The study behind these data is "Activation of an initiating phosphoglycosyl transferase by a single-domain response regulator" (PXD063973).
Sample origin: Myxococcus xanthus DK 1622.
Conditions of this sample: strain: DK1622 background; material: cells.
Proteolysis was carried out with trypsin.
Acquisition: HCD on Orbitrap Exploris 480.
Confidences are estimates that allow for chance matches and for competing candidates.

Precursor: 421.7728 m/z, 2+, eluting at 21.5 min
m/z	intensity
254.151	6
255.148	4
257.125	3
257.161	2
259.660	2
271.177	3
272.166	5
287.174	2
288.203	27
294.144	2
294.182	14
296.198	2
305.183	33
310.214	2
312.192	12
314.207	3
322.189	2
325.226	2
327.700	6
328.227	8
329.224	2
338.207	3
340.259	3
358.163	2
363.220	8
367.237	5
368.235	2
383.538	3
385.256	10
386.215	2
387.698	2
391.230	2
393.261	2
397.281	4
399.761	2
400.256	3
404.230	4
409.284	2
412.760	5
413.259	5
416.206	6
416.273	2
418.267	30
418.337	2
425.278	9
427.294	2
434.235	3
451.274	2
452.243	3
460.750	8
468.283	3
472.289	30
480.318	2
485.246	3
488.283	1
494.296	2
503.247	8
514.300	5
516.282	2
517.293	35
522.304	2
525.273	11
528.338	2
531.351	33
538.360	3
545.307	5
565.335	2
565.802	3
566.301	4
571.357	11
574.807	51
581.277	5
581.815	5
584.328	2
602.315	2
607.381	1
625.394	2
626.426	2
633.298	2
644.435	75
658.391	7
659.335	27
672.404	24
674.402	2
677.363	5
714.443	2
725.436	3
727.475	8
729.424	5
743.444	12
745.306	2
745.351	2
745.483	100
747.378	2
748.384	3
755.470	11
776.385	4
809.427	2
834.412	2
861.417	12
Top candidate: PTLILSAK, probability 0.99
Modified residues: none | Chemical formula: C39H71N9O11 | Precursor mass error: +4.4 ppm | Cleavages seen: 6 of 7 | Source protein: Putative alanine dehydrogenase (MXAN_7463, Q1CVK6) | Species: Myxococcus xanthus | Observed mass: 841.531 Da | Residues the ladder does not order: A7-K8
Peak labels:
- y7, 745.48
- y6, 644.44
- y3, 305.18
- y5, 531.35
- y4, 418.27
- b3-18, 294.18
- b3, 312.19
- b4, 425.28
- y7-18, 727.48
- p-17^2, 413.26
- a4, 397.28
- int(LIL), 340.26
- y4-18, 400.26
- y6-17^2, 314.21
- b5, 538.36
- y3-18, 287.17
- y6-18, 626.43
- int(LILS), 427.29
- b6, 625.39
- b6-18, 607.38